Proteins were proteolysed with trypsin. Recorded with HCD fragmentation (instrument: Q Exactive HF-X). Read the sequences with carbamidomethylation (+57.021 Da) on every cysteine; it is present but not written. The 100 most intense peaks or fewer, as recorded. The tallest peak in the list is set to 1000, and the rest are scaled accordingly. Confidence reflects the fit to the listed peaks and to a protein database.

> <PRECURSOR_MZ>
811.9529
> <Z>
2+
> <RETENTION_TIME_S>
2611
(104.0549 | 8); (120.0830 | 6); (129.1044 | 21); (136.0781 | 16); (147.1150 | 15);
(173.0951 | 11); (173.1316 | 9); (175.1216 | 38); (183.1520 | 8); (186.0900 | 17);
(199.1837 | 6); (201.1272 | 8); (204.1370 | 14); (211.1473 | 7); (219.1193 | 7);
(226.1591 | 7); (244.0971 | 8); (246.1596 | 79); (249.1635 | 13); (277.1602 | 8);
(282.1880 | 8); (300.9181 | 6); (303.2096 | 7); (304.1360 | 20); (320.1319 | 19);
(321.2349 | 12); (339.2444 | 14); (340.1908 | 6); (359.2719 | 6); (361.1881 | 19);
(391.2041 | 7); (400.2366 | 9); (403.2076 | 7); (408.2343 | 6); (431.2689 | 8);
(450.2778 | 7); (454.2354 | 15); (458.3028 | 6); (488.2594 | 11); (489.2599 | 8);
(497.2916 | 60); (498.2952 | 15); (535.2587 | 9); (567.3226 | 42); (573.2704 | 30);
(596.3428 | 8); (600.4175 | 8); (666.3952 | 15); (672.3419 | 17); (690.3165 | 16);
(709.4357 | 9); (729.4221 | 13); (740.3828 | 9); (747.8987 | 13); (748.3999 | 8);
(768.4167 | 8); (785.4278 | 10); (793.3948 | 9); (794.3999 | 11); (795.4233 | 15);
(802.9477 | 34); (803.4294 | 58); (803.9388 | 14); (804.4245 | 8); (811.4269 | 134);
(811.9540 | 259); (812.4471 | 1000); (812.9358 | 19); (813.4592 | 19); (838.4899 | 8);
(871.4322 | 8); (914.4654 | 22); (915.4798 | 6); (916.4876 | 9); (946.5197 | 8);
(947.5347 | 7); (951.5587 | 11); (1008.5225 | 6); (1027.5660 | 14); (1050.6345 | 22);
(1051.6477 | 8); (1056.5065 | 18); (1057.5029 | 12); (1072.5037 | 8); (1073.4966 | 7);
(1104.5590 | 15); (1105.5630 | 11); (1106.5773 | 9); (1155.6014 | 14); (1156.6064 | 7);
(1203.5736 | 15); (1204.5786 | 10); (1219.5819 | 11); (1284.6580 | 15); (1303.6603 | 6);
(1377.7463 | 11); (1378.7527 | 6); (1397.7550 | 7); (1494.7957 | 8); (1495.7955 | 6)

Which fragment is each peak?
{"175.1216": "y1", "246.1596": "y2", "361.1881": "y3", "573.2704": "y5", "672.3419": "y6", "785.4278": "y7", "914.4654": "y8", "1027.5660": "y9", "1284.6580": "y11", "1397.7550": "y12", "1494.7957": "y13", "747.8987": "y13 2+", "226.1591": "b2", "339.2444": "b3", "596.3428": "b5", "709.4357": "b6", "838.4899": "b7", "951.5587": "b8", "1050.6345": "b9", "1377.7463": "b12", "321.2349": "b3-H2O", "450.2778": "b4-H2O", "802.9477": "prec-H2O 2+", "803.4294": "prec-NH3 2+", "811.9540": "prec 2+", "340.1908": "int(PIE)", "748.3999": "y13 2+ 13C", "1378.7527": "b12 13C", "1495.7955": "y13 13C"}

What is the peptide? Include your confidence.
KPIEQLEIVPDDAR (almost certain, 99%)